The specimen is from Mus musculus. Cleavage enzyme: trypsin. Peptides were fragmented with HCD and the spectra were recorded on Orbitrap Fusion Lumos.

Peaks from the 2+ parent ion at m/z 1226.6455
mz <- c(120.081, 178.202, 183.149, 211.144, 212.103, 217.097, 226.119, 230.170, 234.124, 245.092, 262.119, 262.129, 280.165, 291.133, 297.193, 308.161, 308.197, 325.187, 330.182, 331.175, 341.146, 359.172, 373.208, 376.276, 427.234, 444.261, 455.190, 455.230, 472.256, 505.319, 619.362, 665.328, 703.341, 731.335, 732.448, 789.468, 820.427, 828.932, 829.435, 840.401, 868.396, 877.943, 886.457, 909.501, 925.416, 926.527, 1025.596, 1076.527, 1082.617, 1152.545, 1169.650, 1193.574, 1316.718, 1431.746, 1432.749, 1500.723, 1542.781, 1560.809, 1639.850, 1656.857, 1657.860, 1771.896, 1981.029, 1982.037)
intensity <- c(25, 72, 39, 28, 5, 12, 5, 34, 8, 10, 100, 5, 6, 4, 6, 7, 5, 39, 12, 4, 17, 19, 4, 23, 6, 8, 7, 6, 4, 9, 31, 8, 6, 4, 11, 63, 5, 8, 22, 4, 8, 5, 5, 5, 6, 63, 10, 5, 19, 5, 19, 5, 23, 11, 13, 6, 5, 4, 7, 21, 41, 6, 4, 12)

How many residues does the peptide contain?
20 residues long.

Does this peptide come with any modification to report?
Yes. To report: a TMT 6/10/11-plex tag on K20.

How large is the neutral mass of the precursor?
The expression (m/z − 1.00728) × 2 evaluates to 2451.276 Da.

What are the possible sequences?
FNPLPLNPQDFSGVHGINEK[+229.1629] [confident, 99%]

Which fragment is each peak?
120.081 F immonium
183.149 int. PL-CO
211.144 int. PL
212.103 int. NP
226.119 int. PQ
230.170 tag ion
234.124 a2
245.092 b2-NH3
262.119 b2
308.197 int. PLP
325.187 int. NPL
331.175 a3
341.146 int. PQD
359.172 b3
376.276 y1
444.261 a4
455.190 int. NPQD
455.230 b4-NH3
472.256 b4
505.319 y2
619.362 y3
665.328 int. PLNPQD
732.448 y4
789.468 y5
828.932 y13^2
909.501 y6-NH3
926.527 y6
1025.596 y7
1082.617 y8
1169.650 y9
1316.718 y10
1431.746 y11
1432.749 y11 isotope
1542.781 y12-NH3
1656.857 y13
1981.029 y16